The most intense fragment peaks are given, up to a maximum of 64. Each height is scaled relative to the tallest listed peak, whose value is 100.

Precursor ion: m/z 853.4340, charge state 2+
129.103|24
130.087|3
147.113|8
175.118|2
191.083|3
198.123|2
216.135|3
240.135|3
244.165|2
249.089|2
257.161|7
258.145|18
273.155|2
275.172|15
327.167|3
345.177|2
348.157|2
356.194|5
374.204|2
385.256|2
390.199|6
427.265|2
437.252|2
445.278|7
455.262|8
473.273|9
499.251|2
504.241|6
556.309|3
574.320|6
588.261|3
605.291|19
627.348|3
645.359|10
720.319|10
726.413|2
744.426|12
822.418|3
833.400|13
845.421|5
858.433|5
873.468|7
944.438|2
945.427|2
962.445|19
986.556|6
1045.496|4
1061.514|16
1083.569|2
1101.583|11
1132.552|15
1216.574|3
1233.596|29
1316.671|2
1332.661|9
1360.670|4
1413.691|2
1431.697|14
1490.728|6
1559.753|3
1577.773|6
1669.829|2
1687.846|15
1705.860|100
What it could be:
1. KSGTVTAVELDTNDQK: 99%
PTMs: none
Molecular formula: C70H120N20O29
Theoretical neutral mass: 1704.8530 Da
Bonds covered: 15 of 15
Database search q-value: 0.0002
Protein: Peptidase propeptide and YPEB domain protein (SRIMR7_08755, A0ABY3YWB7)
Protein positions: 111-126
Species: Streptomyces rimosus
Observed mass: 1704.853 Da
Residues whose order the peaks leave open: none
Ions assigned: 1705.86 [precursor+] | 1233.60 [y11+] | 129.10 [y1-H2O+] | 605.29 [y5+] | 962.45 [y8+] | 258.15 [y2-NH3+] | 1061.51 [y9+] | 275.17 [y2+] | 1132.55 [y10+] | 1431.70 [b14+] | 833.40 [y7+] | 744.43 [b8+] | 1101.58 [b11+] | 645.36 [b7+] | 720.32 [y6+] | 473.27 [b5+] | 1332.66 [y12+] | 455.26 [b5-H2O+] | 147.11 [y1+] | 257.16 [y2-H2O+] | 873.47 [b9+] | 445.28 [a5+] | 1577.77 [y15+] | 986.56 [b10+] | 574.32 [b6+] | 504.24 [y4+] | 1490.73 [y14+] | 390.20 [y3+] | 356.19 [b4-H2O+] | 130.09 [y1-NH3+] | 627.35 [b7-H2O+] | 216.14 [b2+] | 1216.57 [y11-NH3+] | 1559.75 [b15+] | 556.31 [b6-H2O+] | 588.26 [y5-NH3+] | 726.41 [b8-H2O+] | 374.20 [b4+] | 944.44 [y8-H2O+] | 1083.57 [b11-H2O+] | 1316.67 [b13+] | 198.12 [b2-H2O+] | 1413.69 [b14-H2O+] | 273.16 [b3+] | 345.18 [internal-SGTV]

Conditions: The biological source of the sample is Streptomyces rimosus subsp. rimosus. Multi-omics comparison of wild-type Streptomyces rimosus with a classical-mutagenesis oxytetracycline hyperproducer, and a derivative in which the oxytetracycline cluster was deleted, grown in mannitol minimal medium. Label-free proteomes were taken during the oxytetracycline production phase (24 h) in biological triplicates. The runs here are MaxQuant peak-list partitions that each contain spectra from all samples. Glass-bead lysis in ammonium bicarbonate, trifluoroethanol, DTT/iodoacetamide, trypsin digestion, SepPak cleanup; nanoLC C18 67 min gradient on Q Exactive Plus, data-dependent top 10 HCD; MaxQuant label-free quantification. Sample details: material: cells. The protein sample was treated with trypsin for digestion. Fragment peaks have been charge-reduced to 1+ wherever their charge could be determined.